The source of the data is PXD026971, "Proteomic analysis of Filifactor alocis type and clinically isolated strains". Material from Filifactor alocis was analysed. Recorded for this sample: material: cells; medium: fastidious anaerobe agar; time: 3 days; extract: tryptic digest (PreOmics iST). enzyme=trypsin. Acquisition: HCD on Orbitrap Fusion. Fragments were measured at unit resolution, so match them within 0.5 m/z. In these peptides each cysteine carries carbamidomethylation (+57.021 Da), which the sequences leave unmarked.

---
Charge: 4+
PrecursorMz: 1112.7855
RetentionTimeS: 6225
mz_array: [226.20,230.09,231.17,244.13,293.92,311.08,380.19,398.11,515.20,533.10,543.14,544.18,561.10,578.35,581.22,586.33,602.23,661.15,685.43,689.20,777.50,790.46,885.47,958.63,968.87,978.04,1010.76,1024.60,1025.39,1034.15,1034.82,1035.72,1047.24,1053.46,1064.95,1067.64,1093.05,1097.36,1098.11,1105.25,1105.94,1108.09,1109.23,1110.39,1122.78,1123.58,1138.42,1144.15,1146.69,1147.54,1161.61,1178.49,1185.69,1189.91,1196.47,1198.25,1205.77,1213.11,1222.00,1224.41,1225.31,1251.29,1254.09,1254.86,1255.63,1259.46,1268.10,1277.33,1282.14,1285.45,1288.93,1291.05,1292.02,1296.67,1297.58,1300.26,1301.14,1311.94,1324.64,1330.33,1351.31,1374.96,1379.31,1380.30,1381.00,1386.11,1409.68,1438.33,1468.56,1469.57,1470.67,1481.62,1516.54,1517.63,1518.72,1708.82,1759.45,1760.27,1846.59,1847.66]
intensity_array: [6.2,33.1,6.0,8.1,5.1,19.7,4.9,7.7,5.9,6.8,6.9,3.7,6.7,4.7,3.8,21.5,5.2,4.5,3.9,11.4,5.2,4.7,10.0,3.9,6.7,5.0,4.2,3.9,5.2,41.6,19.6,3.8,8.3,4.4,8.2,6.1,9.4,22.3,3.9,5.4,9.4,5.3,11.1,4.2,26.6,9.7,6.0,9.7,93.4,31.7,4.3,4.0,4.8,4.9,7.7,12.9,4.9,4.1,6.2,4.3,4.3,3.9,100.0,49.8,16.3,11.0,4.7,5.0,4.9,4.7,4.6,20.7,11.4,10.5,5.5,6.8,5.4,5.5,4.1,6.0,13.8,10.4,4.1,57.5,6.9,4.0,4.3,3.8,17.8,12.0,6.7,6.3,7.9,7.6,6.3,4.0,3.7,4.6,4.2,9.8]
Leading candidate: YM[Oxidation]SYQPAYDLEFFRVDDPKPPQLDPEELYSIVPMNPK [99%]
Formula: C205H299N45O62S2
Calculated monoisotopic mass: 4447.1069 Da
Bonds covered: 13 of 36
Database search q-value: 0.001
From protein: Glutaconyl-CoA decarboxylase subunit alpha (gcdA, D6GTN3)
Protein positions: 282-318
Residues the ladder does not order: Y1-M2, P6-A7, Y8-D17, P20-E27, L28-Y29, S30-I31, P33-N35, P36-K37
Matched peaks: {"1254.09": "y32³⁺", "1146.69": "y20²⁺", "1380.30": "y35³⁺ or y24-H2O²⁺", "1034.15": "y18²⁺", "586.33": "y5", "311.08": "b2", "1351.31": "y34³⁺", "1198.25": "y30³⁺", "689.20": "b5", "1296.67": "y33³⁺", "885.47": "y8", "244.13": "y2", "398.11": "b3", "543.14": "b4-H2O", "561.10": "b4", "226.20": "y2-H2O", "380.19": "b3-H2O", "1161.61": "y10", "685.43": "y6", "1098.11": "y19²⁺"}